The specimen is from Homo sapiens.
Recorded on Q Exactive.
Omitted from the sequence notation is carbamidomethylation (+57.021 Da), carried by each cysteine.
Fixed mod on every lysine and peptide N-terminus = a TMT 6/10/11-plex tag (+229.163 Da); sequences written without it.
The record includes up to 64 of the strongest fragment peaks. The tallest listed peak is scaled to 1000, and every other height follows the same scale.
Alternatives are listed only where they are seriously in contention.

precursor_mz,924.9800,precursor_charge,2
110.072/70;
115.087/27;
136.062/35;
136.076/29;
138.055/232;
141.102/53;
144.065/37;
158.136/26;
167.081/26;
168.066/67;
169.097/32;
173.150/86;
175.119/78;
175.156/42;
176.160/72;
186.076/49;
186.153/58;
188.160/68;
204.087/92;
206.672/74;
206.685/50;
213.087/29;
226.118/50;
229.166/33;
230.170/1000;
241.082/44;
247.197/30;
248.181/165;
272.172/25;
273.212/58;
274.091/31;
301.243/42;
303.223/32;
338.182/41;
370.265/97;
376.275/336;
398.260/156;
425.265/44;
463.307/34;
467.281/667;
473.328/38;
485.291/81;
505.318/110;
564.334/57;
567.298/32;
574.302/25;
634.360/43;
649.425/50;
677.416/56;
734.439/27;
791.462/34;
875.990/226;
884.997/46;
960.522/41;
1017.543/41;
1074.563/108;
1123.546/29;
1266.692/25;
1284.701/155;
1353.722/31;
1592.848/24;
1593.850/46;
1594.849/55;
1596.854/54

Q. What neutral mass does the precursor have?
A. Using (m/z − 1.00728) × 2, the mass is 1847.945 Da.

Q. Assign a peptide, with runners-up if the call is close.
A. PAS(+79.97)PIGGPTQEEK
Confidence in the match: 99%
Runners-up: none found

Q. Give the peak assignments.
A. intact tag at 230.170; a(2) at 370.265; y(1) at 376.275; b(2) at 398.260; b(3)-98 at 467.281; y(2) at 505.318; b(4)-98 at 564.334; y(3) at 634.360; b(5)-98 at 677.416; b(6)-98 at 734.439; b(7)-98 at 791.462; precursor-98^2 at 875.990; y(6) at 960.522; y(7) at 1017.543; y(8) at 1074.563; y(10)-18 at 1266.692; y(10) at 1284.701; y(11)-98 at 1353.722

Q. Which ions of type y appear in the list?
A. y1, y2, y3, y6, y7, y8 and y10.

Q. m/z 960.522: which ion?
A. The ion at m/z 960.522 is y(6), corresponding to the last 6 residues (PTQEEK), charge 1+.

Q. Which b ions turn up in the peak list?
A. b2.

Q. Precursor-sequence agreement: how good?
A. The m/z calculates to 924.9791, so the error is +1.0 ppm.